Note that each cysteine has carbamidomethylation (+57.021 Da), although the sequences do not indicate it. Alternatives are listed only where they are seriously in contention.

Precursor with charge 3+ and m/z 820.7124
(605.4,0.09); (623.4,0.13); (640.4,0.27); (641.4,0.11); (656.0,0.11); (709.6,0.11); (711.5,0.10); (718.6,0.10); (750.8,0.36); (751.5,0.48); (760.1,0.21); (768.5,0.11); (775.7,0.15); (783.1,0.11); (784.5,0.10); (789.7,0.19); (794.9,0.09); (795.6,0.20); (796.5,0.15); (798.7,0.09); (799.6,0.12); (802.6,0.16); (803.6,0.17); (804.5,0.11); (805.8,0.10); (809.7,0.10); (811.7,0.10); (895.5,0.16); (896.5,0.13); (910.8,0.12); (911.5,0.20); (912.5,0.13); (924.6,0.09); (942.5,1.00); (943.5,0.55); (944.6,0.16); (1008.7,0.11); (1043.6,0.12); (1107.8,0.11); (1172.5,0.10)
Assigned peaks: 623.4 (y5); 640.4 (b6); 641.4 (b6 M+1); 709.6 (y12²⁺); 750.8 (b13-H2O²⁺); 760.1 (b13²⁺); 768.5 (b7); 783.1 (y13²⁺); 795.6 (y7); 942.5 (y8); 943.5 (y8 M+1); 1043.6 (b9); 1172.5 (b10)
Matches:
- AENPDIQQFECSVFN[Deamidated]GIYVTK | high
PTMs: deamidation on N15 | Formula: C109H162N26O37S | Mass error: -6.5 ppm | Residues whose order the peaks leave open: A1-I6, C11-V13, N15-G16, I17-K21

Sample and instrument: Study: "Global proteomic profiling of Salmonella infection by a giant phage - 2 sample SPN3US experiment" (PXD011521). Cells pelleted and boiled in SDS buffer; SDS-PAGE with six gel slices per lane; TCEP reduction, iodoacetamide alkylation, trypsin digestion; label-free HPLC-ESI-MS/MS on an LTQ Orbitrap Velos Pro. Proteins were subjected to digestion with trypsin. Instrument: LTQ Orbitrap Velos. Fragment masses are of low resolution, good to about 0.5 m/z.